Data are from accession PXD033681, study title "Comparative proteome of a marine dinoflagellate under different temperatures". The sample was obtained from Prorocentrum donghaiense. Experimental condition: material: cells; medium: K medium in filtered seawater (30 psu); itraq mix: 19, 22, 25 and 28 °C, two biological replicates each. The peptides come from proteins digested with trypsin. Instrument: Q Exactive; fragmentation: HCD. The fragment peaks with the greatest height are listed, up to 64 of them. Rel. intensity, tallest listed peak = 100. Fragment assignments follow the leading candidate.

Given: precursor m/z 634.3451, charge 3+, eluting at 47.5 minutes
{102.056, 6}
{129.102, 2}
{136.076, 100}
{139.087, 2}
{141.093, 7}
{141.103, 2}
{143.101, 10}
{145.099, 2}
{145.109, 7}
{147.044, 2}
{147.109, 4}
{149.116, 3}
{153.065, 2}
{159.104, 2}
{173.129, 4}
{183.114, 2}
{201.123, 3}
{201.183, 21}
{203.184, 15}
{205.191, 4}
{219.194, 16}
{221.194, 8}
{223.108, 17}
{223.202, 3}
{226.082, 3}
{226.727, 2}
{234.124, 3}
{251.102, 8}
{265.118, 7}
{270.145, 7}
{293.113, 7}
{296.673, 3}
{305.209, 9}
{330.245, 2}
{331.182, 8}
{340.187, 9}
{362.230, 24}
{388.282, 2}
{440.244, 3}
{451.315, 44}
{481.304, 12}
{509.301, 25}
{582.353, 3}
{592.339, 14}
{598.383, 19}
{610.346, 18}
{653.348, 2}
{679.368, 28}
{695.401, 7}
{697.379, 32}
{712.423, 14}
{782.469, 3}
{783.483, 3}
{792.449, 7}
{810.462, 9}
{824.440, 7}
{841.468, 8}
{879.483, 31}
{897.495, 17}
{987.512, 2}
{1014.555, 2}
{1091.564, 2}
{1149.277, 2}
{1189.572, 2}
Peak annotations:
y1 +K(itraq8): 451.315
y2 +F: 598.383
y3 +N: 712.423
y4 +E: 841.468
y6 +SY: 1091.564
b1 +(itraq8)-G: 362.230
b2 +F: 509.301
b3 +T: 610.346
b4 +S: 697.379
b5 +L: 810.462
b6 +S: 897.495
y3-NH3: 695.401
y4-NH3: 824.440
y5-NH3: 987.512
b3-H2O: 592.339
b4-H2O: 679.368
b5-H2O: 792.449
b6-H2O: 879.483
a2: 481.304
a3: 582.353
a5: 782.469
int(SL-CO): 173.129
int(SL-H2O): 183.114
int(SL): 201.123
int(SY-CO): 223.108
int(SY): 251.102
int(YE-CO): 265.118
int(YE): 293.113
imm(E): 102.056
imm(Y): 136.076
cleaved tag: 305.209
ID: (itraq8)-GFTSLSYENFK(itraq8)
Estimated probability: 99%
Could also be: n/a
PTMs: an iTRAQ 8-plex tag on the N-terminus and an iTRAQ 8-plex tag on K11
Elemental formula: C74[13C]14H133N19[15N]2O25
Theoretical neutral mass: 1900.0192 Da
Intensity explained: 75%
Backbone bonds with an ion: 10 of 10
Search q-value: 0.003
Measured neutral mass: 1900.013 Da
Order not shown by the fragments: none